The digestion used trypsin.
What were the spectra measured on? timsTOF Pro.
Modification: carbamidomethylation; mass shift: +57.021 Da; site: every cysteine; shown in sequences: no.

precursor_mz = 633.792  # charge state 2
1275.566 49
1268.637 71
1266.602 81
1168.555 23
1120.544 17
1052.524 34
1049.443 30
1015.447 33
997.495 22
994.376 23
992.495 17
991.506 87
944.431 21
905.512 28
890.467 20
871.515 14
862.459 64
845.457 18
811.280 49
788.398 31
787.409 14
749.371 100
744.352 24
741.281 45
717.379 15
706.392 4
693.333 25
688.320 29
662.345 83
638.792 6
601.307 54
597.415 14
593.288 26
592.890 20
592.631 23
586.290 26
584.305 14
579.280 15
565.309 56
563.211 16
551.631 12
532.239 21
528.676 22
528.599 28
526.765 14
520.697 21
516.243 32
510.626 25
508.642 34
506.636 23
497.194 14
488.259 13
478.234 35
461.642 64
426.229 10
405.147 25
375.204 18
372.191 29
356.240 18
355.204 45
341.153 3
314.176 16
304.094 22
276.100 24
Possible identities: {"M(ox)QELSPAFEAK": "very likely"}
Mods: oxidation on M1
Intensity explained: 31%
Cleavages seen: 6 of 10
Interpreted peaks:
1275.566 49 <unknown>
1268.637 71 <unknown>
1266.602 81 <parent+>
1168.555 23 <unknown>
1120.544 17 <unknown>
1052.524 34 <unknown>
1049.443 30 <b9+>
1015.447 33 <unknown>
997.495 22 <unknown>
994.376 23 <unknown>
992.495 17 <unknown>
991.506 87 <y9+>
944.431 21 <unknown>
905.512 28 <unknown>
890.467 20 <unknown>
871.515 14 <unknown>
862.459 64 <y8+>
845.457 18 <y8-NH3+>
811.280 49 <unknown>
788.398 31 <unknown>
787.409 14 <unknown>
749.371 100 <y7+>
744.352 24 <unknown>
741.281 45 <unknown>
717.379 15 <unknown>
706.392 4 <unknown>
693.333 25 <unknown>
688.320 29 <unknown>
662.345 83 <y6+>
638.792 6 <unknown>
601.307 54 <unknown>
597.415 14 <unknown>
593.288 26 <unknown>
592.890 20 <unknown>
592.631 23 <unknown>
586.290 26 <unknown>
584.305 14 <unknown>
579.280 15 <unknown>
565.309 56 <y5+>
563.211 16 <unknown>
551.631 12 <unknown>
532.239 21 <unknown>
528.676 22 <unknown>
528.599 28 <unknown>
526.765 14 <unknown>
520.697 21 <unknown>
516.243 32 <int(PAFEA)>
510.626 25 <unknown>
508.642 34 <unknown>
506.636 23 <unknown>
497.194 14 <unknown>
488.259 13 <unknown>
478.234 35 <unknown>
461.642 64 <unknown>
426.229 10 <unknown>
405.147 25 <b3+>
375.204 18 <unknown>
372.191 29 <unknown>
356.240 18 <unknown>
355.204 45 <unknown>
341.153 3 <unknown>
314.176 16 <unknown>
304.094 22 <unknown>
276.100 24 <b2+>